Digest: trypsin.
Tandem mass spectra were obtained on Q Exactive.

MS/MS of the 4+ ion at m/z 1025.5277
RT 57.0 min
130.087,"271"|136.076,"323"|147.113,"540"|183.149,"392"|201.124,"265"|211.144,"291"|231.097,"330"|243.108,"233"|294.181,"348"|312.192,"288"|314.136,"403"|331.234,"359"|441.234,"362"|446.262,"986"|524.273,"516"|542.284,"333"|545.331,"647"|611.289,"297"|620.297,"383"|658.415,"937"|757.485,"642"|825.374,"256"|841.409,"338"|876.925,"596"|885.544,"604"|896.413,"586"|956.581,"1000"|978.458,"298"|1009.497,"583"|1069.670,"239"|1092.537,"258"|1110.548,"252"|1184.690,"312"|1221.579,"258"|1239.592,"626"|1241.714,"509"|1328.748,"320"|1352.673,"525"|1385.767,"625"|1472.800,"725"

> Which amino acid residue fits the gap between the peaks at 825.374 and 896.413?
The observed gap, 71.039, agrees with the residue mass of alanine (A), 71.037.

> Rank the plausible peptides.
ISEETHQALTELSQNAGYPITETLSGSGDLAQVLVDAIK 0.99

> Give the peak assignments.
956.581 [y9], 446.262 [y4], 658.415 [y6], 1472.800 [y15], 545.331 [y5], 757.485 [y7], 1239.592 [b11], 1385.767 [y14], 885.544 [y8], 876.925 [b16(2+)], 896.413 [b8], 1009.497 [b9], 147.113 [y1], 1352.673 [b12], 1241.714 [y12], 183.149 [int PI-28], 620.297 [b11(2+)], 441.234 [int PITE], 331.234 [y3], 294.181 [int PIT-18], 841.409 [b15(2+)], 542.284 [int PITET], 231.097 [int ET], 136.076 [immonium Y], 1328.748 [y13], 1184.690 [y11], 978.458 [b18-17(2+)], 611.289 [b11-18(2+)], 211.144 [int PI], 312.192 [int PIT], 130.087 [y1-17], 201.124 [b2], 1092.537 [b10-18], 1221.579 [b11-18], 825.374 [b7], 1110.548 [b10], 1069.670 [y10], 243.108 [int QN]

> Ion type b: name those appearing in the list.
b2, b7, b8, b9, b10, b11, b12, b15 and b16.

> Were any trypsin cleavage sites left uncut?
Missed sites: 0.

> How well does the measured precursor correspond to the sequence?
A theoretical m/z of 1025.5234 puts the error at +4.2 ppm.

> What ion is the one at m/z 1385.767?
The peak at m/z 1385.767 is assigned to y14, which represents the last 14 residues (GSGDLAQVLVDAIK), charge 1+.